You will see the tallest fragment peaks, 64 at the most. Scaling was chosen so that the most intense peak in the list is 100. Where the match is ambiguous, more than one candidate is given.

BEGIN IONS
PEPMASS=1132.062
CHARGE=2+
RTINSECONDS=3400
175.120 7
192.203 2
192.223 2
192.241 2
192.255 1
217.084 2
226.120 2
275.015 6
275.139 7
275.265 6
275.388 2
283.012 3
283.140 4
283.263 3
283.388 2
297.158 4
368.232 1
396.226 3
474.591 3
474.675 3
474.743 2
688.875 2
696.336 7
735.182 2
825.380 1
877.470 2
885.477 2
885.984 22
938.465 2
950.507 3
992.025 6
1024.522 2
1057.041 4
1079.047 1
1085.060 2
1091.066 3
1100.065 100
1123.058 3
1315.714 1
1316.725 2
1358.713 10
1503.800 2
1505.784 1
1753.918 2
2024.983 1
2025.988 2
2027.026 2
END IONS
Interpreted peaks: 1100.065 -> precursor-64^2, 885.984 -> y17^2, 1358.713 -> y12-17, 175.120 -> y1, 696.336 -> y6, 297.158 -> int. PGAA, 950.507 -> y18^2, 1123.058 -> precursor-18^2, 396.226 -> int. PGAAV, 1503.800 -> b15-64, 877.470 -> y17-17^2, 226.120 -> int. PGA, 938.465 -> y8, 217.084 -> b2, 825.380 -> y7
Peptide: SEM(+15.99)EPGAAVPALRLESAFSER
Posterior probability: 0.90
Formula: C96H155N27O34S; Monoisotopic mass: 2262.0950 Da; Matched intensity: 67%; Cleavages seen: 7 of 20; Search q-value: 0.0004; Protein: Structure-specific endonuclease subunit SLX4 (SLX4, Q8IY92); Precursor neutral mass: 2262.109 Da; Residues the ladder does not order: S1-E2, P5-R13, S16-E20

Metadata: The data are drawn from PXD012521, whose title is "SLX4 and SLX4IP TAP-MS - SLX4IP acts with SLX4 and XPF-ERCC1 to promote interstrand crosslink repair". The origin of the sample is Homo sapiens. Sample conditions: strain: HEK293T; material: cells; treatment: untreated; extract: tandem affinity purification (streptavidin and S-protein beads). Digestion protease: trypsin. Instrument: Q Exactive (fragmentation by HCD).